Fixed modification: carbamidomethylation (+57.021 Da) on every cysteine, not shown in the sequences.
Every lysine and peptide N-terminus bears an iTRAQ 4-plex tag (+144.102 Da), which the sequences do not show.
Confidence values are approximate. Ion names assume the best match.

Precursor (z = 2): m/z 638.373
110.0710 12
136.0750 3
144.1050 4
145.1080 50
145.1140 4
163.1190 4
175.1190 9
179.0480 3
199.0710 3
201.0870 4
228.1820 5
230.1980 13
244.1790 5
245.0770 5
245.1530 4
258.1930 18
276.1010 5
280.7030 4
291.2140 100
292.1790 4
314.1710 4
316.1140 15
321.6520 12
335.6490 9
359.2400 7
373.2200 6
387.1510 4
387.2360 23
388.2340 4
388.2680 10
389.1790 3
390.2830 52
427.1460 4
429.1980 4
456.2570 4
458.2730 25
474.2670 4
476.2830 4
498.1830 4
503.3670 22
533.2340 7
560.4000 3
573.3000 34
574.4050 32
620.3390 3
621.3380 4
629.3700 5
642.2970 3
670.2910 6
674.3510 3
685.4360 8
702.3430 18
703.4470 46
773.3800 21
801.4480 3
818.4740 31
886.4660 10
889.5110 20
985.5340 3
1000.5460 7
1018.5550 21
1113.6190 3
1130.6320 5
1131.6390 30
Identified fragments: [(145.1080, "tag ion"), (201.0870, "internal-EA"), (230.1980, "a1"), (258.1930, "b1"), (291.2140, "y1"), (314.1710, "internal-AEL"), (316.1140, "internal-EAD"), (359.2400, "a2"), (387.1510, "internal-EADA"), (387.2360, "b2"), (390.2830, "y2"), (429.1980, "internal-DAEL"), (458.2730, "b3"), (503.3670, "y3"), (573.3000, "b4"), (629.3700, "precursor-H2O++"), (685.4360, "y5-H2O"), (703.4470, "y5"), (773.3800, "b6"), (801.4480, "y6-NH3"), (818.4740, "y6"), (886.4660, "b7"), (889.5110, "y7"), (985.5340, "b8"), (1000.5460, "y8-H2O"), (1018.5550, "y8")]
Leading candidate: LEADAELVK 0.60; or LEADALEVK 0.15; or another sequence or form 0.25
Observed mass: 1274.731 Da

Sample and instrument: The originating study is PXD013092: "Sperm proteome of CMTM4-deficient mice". The sample was taken from Mus musculus. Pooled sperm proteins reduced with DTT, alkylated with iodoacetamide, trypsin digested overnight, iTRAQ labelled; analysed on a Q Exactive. Conditions of this sample: material: sperm; itraq mix: Cmtm4 knockout and wild type. Protease for the digest: trypsin. Recorded on Q Exactive.